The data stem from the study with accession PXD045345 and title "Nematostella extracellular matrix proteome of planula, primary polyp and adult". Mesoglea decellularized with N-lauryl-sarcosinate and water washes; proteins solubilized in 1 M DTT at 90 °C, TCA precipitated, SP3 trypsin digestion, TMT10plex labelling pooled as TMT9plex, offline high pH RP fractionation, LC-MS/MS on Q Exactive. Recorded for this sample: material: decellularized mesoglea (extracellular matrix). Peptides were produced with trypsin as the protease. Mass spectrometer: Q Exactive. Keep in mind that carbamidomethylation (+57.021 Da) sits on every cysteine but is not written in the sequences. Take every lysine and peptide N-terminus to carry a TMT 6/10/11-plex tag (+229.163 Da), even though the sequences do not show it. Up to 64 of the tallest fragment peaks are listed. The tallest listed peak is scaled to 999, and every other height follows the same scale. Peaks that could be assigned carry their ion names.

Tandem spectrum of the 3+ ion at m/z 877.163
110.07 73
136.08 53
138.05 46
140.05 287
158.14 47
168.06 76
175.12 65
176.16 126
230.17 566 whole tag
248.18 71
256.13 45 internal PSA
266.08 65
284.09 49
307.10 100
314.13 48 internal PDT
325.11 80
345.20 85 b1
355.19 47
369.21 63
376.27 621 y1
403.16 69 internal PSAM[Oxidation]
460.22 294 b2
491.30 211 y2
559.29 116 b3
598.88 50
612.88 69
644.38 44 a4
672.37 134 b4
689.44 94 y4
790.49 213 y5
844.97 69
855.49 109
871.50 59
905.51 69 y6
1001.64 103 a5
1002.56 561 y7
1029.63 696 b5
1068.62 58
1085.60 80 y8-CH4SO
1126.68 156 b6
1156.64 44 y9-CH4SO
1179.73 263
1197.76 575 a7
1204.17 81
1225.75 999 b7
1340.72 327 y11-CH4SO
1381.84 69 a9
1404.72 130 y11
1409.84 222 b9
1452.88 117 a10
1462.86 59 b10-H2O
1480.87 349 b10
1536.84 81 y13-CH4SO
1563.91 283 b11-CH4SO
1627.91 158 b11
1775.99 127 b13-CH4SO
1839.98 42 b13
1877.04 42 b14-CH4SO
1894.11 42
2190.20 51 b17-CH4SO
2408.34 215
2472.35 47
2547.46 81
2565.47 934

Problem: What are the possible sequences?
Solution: DDVIKPVPSAM[Oxidation]PDTVVDK - 0.99

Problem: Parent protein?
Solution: VWFA domain-containing protein (NEMVEDRAFT_v1g207953, A7S7E3), residues 8309 to 8326.